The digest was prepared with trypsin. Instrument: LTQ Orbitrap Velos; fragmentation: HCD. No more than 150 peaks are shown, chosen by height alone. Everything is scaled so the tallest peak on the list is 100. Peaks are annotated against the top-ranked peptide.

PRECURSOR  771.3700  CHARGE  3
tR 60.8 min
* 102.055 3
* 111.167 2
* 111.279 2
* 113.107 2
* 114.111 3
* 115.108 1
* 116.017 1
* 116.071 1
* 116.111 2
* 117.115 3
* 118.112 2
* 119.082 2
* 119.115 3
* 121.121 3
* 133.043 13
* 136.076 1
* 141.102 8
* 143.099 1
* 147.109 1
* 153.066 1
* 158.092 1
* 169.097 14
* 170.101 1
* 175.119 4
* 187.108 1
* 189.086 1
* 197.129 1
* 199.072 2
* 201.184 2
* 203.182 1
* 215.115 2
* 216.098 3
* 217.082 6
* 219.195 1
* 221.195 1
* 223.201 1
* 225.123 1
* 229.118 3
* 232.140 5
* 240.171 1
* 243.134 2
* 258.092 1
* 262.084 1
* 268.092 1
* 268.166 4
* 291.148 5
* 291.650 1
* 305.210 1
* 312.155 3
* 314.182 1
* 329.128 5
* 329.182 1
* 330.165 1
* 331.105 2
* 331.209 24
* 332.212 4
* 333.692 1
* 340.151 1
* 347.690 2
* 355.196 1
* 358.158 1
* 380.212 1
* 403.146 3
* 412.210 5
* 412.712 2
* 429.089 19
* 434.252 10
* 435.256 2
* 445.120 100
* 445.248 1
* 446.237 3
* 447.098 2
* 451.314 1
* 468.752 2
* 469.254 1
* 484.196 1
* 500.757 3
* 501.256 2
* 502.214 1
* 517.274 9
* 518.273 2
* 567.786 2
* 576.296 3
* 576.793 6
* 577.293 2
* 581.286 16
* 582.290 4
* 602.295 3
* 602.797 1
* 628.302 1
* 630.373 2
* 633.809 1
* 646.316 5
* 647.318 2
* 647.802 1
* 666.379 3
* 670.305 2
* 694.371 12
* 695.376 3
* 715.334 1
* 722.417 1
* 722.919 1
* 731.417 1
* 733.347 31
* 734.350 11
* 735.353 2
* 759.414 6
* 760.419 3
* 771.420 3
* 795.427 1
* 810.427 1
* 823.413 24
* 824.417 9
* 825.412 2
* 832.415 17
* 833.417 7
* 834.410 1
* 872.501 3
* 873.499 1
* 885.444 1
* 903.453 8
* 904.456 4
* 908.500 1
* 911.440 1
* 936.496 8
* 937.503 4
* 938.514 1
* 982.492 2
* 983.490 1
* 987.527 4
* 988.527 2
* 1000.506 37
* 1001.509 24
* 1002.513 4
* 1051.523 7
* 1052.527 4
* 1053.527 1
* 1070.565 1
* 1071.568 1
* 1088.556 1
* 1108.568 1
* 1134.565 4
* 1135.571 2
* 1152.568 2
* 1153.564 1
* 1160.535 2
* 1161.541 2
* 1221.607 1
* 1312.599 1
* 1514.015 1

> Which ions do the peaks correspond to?
immonium E at 102.06, tag reporter at 113.11, tag reporter at 114.11, tag reporter at 115.11, tag reporter at 116.11, tag reporter at 117.12, tag reporter at 118.11, tag reporter at 119.12, tag reporter at 121.12, immonium C(cam) at 133.04, internal PA-CO at 141.10, y1-NH3 at 158.09, internal PA at 169.10, internal PA 13C at 170.10, y1 at 175.12, internal VS at 187.11, internal DT-CO at 189.09, internal DT-H2O at 199.07, y2-NH3 at 215.12, internal DT at 217.08, internal IE-H2O at 225.12, internal LD at 229.12, y2 at 232.14, internal IE at 243.13, internal C[Carbamidomethyl]P at 258.09, internal TC[Carbamidomethyl] at 262.08, internal PAV at 268.17, intact tag at 305.21, internal LDT-H2O at 312.16, y3-NH3 at 314.18, internal C[Carbamidomethyl]PA at 329.13, internal LDT at 330.17, y3 at 331.21, y3 13C at 332.21, internal ELD-H2O at 340.15, internal PAVS at 355.20, internal ELD at 358.16, internal SEAD at 403.15, b1 at 434.25, b1 13C at 435.26, y4 at 446.24, y10^2+ at 500.76, y10^2+ 13C at 501.26, y5 at 517.27, y5 13C at 518.27, b2 at 581.29, b2 13C at 582.29, y6-H2O at 628.30, b3-CH4SO at 630.37, y6 at 646.32, y6 13C at 647.32, a3 at 666.38, b3 at 694.37, b3 13C at 695.38, y7-H2O at 715.33, y7 at 733.35, y7 13C at 734.35, y7 13C2 at 735.35, b4-CH4SO at 759.41, b4-CH4SO 13C at 760.42, a4 at 795.43, b4 at 823.41, b4 13C at 824.42, b4 13C2 at 825.41, y8 at 832.42, y8 13C at 833.42, y8 13C2 at 834.41, b5-CH4SO at 872.50, b5-CH4SO 13C at 873.50, y9-H2O at 885.44, y9 at 903.45, y9 13C at 904.46, a5 at 908.50, b5 at 936.50, b5 13C at 937.50, b5 13C2 at 938.51, y10-H2O at 982.49, y10-H2O 13C at 983.49, b6-CH4SO at 987.53, b6-CH4SO 13C at 988.53, y10 at 1000.51, y10 13C at 1001.51, y10 13C2 at 1002.51, b6 at 1051.52, b6 13C at 1052.53, b6 13C2 at 1053.53, b7-H2O at 1134.57, b7-H2O 13C at 1135.57, b7 at 1152.57, b7 13C at 1153.56, y11 at 1160.54, y11 13C at 1161.54, b8 at 1312.60

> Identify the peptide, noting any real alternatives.
[iTRAQ8plex]-EM[Oxidation]IELDTC[Carbamidomethyl]PAVSEADVGR, near certain, 99%

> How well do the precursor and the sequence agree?
Error in ppm: -4.2 (calculated m/z 771.3732).

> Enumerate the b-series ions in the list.
b1, b2, b3, b4, b5, b6, b7 and b8.